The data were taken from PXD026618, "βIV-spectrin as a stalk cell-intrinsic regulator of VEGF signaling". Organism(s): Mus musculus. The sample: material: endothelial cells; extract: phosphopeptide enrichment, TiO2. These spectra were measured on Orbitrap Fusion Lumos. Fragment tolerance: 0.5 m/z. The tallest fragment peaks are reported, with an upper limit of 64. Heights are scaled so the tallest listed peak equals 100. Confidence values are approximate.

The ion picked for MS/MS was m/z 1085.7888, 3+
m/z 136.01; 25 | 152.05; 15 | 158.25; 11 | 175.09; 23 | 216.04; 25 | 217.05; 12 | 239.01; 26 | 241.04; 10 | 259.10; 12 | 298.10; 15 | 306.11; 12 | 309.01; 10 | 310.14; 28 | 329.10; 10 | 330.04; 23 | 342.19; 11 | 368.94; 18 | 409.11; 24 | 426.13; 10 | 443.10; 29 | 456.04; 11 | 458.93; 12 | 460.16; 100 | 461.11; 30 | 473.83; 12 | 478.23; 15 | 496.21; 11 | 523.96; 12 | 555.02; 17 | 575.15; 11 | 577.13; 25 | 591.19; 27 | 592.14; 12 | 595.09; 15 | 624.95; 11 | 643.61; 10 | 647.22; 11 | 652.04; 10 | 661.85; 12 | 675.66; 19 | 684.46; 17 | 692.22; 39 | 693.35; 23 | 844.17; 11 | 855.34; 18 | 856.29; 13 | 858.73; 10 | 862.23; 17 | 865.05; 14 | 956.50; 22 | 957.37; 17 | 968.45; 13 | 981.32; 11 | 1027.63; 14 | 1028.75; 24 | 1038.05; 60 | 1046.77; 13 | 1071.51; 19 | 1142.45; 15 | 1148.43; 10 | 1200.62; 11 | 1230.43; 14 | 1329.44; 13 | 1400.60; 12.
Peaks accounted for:
* 175.09 = y1
* 460.16 = y4
* 591.19 = y5
* 692.22 = y6
* 855.34 = y7
* 956.50 = y8
* 1071.51 = y9
* 1329.44 = y11
* 239.01 = b2
* 310.14 = b3
* 409.11 = b4
* 496.21 = b5
* 298.10 = b6²⁺
* 1142.45 = b11
* 259.10 = y2-NH3
* 136.01 = Imm-Y
* 461.11 = y4 isotope
* 592.14 = y5 isotope
* 856.29 = y7 isotope
* 957.37 = y8 isotope
Leading candidate: THAVSVSETDDY[Phospho]AEIIDEEDTYTMPSTR (confidence 0.65) or THAVSVS[Phospho]ETDDYAEIIDEEDTYTMPSTR (confidence 0.25) or THAVSVSET[Phospho]DDYAEIIDEEDTYTMPSTR (confidence 0.10)
Protein match: Focal adhesion kinase 1 (Ptk2, P34152)
Protein's organism: Mus musculus